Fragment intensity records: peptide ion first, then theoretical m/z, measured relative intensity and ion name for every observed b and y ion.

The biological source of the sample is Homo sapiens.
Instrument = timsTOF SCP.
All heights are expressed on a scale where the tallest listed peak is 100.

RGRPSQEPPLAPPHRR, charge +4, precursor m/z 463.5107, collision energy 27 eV
283.169(3) = y4++
331.220(33) = y2
331.696(18) = y5++
341.691(25) = b6++
367.214(39) = y6++
370.231(30) = b3
406.212(100) = b7++
423.756(37) = y7++
454.738(59) = b8++
468.279(16) = y3
472.283(50) = y8++
503.265(26) = b9++
520.809(26) = y9++
554.316(38) = b5
559.807(29) = b10++
565.332(32) = y4
585.331(23) = y10++
595.325(28) = b11++
662.385(24) = y5
682.374(8) = b6
733.422(6) = y6
943.558(3) = y8

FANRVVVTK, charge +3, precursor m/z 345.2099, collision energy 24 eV
219.113(75) = b2
245.132(92) = b4++
248.160(63) = y2
347.229(57) = y3
408.259(100) = y7++
443.777(74) = y8++
446.297(61) = y4
489.257(59) = b4
588.325(37) = b5
687.394(36) = b6
815.510(50) = y7

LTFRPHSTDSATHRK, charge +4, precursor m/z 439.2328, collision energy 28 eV
350.198(45) = y6++
407.712(100) = y7++
518.309(73) = b4
528.267(56) = b9++
541.320(28) = y4
570.281(65) = y10++
612.358(39) = y5
615.361(36) = b5
699.390(27) = y6
726.355(35) = b13++
752.420(51) = b6
770.392(43) = y13++
814.417(32) = y7
915.464(50) = y8
1002.496(37) = y9

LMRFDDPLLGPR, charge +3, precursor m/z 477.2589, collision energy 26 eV
272.172(27) = y2
326.711(56) = y6++
329.193(38) = y3
332.168(30) = b5++
389.681(31) = b6++
401.233(29) = b3
438.208(54) = b7++
442.277(100) = y4
555.361(21) = y5
652.414(27) = y6
658.843(49) = y11++
663.328(49) = b5
767.441(25) = y7
778.355(81) = b6
875.408(26) = b7
988.492(21) = b8

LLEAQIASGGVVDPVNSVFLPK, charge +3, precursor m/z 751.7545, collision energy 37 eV
244.166(95) = y2
427.255(100) = b4
500.795(63) = y9++
504.318(40) = y4
555.314(78) = b5
558.308(80) = y10++
668.398(57) = b6
739.435(56) = b7
804.461(54) = y7
903.530(55) = y8
914.004(19) = y18++
940.510(83) = b10
1000.583(52) = y9
1039.578(48) = b11
1115.609(37) = y10

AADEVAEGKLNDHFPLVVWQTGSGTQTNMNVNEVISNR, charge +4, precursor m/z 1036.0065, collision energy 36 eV
289.162(69) = y2
376.194(100) = y3
416.220(82) = y7++
465.754(81) = y8++
489.278(46) = y4
522.775(84) = y9++
588.346(41) = y5
695.841(36) = y12++
717.389(13) = y6
743.321(28) = b8
831.432(21) = y7
838.905(19) = y15++
930.500(31) = y8
953.489(48) = b18++
1044.543(34) = y9
1110.558(72) = b20++
1161.082(82) = b21++
1175.584(76) = y10
1189.592(39) = b22++
1261.619(36) = b24++

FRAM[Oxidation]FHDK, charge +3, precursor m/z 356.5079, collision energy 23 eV
262.140(99) = y2
273.637(74) = y4++
375.214(18) = b3
399.199(98) = y3
461.205(100) = b7++
522.249(76) = b4
546.267(71) = y4
669.318(56) = b5
693.302(67) = y5